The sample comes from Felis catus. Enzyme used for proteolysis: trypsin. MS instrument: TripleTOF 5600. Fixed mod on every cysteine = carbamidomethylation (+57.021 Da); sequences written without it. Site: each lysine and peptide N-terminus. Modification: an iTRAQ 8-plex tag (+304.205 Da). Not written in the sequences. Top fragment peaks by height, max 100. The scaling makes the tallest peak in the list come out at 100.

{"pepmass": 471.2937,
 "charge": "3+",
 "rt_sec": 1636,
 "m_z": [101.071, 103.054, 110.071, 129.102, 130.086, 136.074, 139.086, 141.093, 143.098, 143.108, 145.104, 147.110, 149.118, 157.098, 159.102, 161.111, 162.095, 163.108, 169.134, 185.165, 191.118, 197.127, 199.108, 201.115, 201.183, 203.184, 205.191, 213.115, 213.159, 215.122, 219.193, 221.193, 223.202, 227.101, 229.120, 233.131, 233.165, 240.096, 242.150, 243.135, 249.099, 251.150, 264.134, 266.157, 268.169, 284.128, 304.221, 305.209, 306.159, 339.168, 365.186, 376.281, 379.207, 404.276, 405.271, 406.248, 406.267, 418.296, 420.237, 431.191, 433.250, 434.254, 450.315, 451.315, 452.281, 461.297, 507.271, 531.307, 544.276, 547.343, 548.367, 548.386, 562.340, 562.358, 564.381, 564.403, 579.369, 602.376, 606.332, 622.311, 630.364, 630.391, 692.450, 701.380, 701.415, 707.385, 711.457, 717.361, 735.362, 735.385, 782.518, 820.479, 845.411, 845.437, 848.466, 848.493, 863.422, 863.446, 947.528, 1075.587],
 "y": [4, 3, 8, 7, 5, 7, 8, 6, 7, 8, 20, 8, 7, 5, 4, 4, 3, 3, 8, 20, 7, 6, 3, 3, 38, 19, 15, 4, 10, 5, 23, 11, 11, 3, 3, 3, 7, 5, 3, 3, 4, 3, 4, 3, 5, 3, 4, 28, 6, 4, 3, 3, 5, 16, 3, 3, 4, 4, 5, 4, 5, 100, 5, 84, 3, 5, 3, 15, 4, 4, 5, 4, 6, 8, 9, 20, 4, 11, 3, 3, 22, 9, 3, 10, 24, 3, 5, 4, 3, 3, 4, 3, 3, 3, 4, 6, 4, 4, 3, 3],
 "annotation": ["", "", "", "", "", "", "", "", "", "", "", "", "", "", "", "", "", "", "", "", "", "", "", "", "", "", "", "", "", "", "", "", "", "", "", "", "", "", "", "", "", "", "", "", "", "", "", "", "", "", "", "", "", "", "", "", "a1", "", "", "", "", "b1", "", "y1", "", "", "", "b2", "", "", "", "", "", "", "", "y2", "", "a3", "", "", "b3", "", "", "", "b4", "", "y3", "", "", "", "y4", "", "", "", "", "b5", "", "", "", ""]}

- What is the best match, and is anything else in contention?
  EPVAFLK (0.99)

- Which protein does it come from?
  Beta-hexosaminidase subunit beta (HEXB, P49614), residues 129 to 135.

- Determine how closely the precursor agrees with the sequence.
  Using the theoretical m/z of 471.2971, one obtains an error of -7.3 ppm.